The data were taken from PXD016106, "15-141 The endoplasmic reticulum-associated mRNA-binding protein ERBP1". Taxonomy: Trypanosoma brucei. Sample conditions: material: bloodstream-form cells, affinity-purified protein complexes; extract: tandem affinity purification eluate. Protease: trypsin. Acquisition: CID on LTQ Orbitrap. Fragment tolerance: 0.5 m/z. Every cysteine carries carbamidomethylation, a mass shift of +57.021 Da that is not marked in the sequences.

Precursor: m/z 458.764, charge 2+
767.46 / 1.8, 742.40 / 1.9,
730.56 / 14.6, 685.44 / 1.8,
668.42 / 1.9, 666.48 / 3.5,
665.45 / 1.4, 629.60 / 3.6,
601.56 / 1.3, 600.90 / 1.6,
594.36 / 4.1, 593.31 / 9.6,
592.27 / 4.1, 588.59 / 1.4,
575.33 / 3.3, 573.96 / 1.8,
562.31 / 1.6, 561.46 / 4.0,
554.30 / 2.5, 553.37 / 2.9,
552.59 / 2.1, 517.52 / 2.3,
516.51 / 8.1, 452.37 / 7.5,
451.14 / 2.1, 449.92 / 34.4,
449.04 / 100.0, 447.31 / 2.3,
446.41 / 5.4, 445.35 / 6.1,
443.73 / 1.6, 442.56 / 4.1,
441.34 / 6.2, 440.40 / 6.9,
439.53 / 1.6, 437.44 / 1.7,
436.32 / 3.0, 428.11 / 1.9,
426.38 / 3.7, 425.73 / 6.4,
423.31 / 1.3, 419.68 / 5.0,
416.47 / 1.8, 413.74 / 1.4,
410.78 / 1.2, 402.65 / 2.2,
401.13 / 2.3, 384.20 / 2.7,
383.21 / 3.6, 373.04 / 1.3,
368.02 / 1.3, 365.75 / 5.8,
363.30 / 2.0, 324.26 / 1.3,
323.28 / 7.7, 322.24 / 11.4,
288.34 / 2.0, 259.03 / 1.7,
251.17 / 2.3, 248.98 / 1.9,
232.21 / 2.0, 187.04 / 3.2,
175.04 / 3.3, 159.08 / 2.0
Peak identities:
- 445.35: y4+
- 516.51: y5+
- 629.60: y6+
- 730.56: y7+
- 288.34: b3+
- 517.52: y5+ M+1
First choice: SVTLANVGR
ID confidence: confident, 99%
Modifications: none; Formula: C38H69N13O13; Theoretical neutral mass: 915.5138 Da; Bond coverage: 4 of 8; Source protein: NAD-specific glutamate dehydrogenase (Tb09.160.4310, Q38EX6); Position in protein: 754-762; Precursor neutral mass: 915.513 Da